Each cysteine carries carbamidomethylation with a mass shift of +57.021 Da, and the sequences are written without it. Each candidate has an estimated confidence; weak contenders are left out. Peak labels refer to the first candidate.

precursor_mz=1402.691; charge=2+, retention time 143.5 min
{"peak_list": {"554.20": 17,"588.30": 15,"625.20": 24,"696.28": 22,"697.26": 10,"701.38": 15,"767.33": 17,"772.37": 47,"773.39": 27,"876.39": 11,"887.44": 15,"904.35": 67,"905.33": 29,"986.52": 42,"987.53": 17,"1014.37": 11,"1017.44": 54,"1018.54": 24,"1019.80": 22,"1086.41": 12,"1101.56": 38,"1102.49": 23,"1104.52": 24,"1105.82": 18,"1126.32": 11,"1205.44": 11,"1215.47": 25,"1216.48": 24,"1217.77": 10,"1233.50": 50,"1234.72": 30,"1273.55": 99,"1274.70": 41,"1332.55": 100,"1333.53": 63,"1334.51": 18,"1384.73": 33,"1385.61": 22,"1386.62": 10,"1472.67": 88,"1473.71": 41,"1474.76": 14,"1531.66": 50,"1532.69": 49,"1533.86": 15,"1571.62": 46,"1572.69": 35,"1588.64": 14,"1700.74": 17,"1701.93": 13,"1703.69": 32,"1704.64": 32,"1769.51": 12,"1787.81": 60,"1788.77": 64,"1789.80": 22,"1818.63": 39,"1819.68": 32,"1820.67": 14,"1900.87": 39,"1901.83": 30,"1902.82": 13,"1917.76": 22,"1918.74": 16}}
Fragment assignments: 588.30 is y5, 701.38 is y6, 772.37 is y7, 887.44 is y8, 986.52 is y9, 1101.56 is y10, 1273.55 is y12, 1472.67 is y14, 1571.62 is y15, 1700.74 is y16, 1787.81 is y17, 1900.87 is y18, 1126.32 is y22++, 554.20 is b5, 625.20 is b6, 696.28 is b7, 767.33 is b8, 904.35 is b9, 1017.44 is b10, 1104.52 is b11, 1233.50 is b12, 1332.55 is b13, 1531.66 is b15, 1588.64 is b16, 1703.69 is b17, 1818.63 is b18, 1917.76 is b19, 1086.41 is b11-H2O, 1215.47 is b12-H2O, 876.39 is a9, 1205.44 is a12, 697.26 is b7 isotope, 773.39 is y7 isotope, 905.33 is b9 isotope, 987.53 is y9 isotope, 1018.54 is b10 isotope, 1102.49 is y10 isotope, 1274.70 is y12 isotope, 1333.53 is b13 isotope, 1473.71 is y14 isotope, 1532.69 is b15 isotope, 1572.69 is y15 isotope, 1701.93 is y16 isotope, 1704.64 is b17 isotope, 1788.77 is y17 isotope, 1819.68 is b18 isotope, 1901.83 is y18 isotope, 1918.74 is b19 isotope
What it could be: {"(-17.03)-QVIDDAAAHLSEVAQGDDVDAIEQAIK": 0.99}
Molecular formula: C119H190N32O46 | Intensity explained: 85% | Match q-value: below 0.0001 | Order taken from the database: Q1-D5, A14-Q15, E23-K27

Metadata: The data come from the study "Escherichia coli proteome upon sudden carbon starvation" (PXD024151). Material from Escherichia coli was analysed. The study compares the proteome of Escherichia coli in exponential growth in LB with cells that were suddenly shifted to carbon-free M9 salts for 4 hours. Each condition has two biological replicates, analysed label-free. Conditions of this sample: material: cells. Peptides were produced with trypsin as the protease. Tandem mass spectra were obtained on LTQ Orbitrap Elite by means of CID fragmentation. Low-resolution MS/MS; allow 0.5 m/z on fragment masses.